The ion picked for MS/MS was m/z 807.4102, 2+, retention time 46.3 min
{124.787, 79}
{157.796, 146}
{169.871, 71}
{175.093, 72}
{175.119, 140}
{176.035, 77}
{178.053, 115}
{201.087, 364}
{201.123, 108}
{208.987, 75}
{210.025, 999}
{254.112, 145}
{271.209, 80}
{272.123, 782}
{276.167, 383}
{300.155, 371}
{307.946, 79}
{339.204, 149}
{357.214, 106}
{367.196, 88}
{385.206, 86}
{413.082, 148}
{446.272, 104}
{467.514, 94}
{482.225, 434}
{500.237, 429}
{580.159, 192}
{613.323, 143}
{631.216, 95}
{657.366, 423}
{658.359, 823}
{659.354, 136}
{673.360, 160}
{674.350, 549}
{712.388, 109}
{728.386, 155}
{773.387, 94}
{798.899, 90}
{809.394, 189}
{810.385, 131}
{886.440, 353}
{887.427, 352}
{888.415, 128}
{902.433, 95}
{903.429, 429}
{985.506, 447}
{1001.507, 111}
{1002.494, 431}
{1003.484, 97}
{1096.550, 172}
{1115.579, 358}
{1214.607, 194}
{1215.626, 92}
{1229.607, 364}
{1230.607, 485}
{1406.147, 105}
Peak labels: none
First choice: no reliable match
Measured neutral mass: 1612.806 Da

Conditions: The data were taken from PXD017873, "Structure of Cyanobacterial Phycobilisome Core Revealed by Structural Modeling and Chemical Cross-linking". Taxon: Synechocystis sp. PCC 6803 substr. GT-S. The study aims to model the structure of the cyanobacterial phycobilisome core and its coupling to the photosystems. Isolated phycobilisome core preparations were cross-linked with an isotope-coded cross-linker, and the cross-links were identified by mass spectrometry. The cross-link restraints were combined with homology modeling. Recorded for this sample: treatment: BS3 chemical cross-linking. The protein sample was treated with trypsin for digestion. MS instrument: Q Exactive HF.